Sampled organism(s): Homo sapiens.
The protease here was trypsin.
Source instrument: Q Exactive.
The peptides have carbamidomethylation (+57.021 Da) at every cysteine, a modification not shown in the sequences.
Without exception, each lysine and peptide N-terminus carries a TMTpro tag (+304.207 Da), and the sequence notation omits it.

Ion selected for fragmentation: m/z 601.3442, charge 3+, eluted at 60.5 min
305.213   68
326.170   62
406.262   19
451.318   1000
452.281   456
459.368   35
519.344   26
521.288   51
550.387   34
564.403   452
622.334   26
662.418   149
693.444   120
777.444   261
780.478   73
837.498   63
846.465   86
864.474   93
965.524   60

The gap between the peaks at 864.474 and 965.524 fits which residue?
The residue mass of threonine (T) is 101.048, which matches the gap of 101.050.

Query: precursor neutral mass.
From (m/z − 1.00728) × 3 we get 1801.011 Da.

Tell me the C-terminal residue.
Lysine (K).

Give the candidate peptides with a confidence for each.
FPLDSTGSELK - firm

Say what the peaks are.
305.213 (cleaved tag) | 326.170 (internal PLD) | 451.318 (y1) | 452.281 (b1) | 564.403 (y2) | 662.418 (b3) | 693.444 (y3) | 777.444 (b4) | 780.478 (y4) | 837.498 (y5) | 846.465 (b5-H2O) | 864.474 (b5) | 965.524 (b6)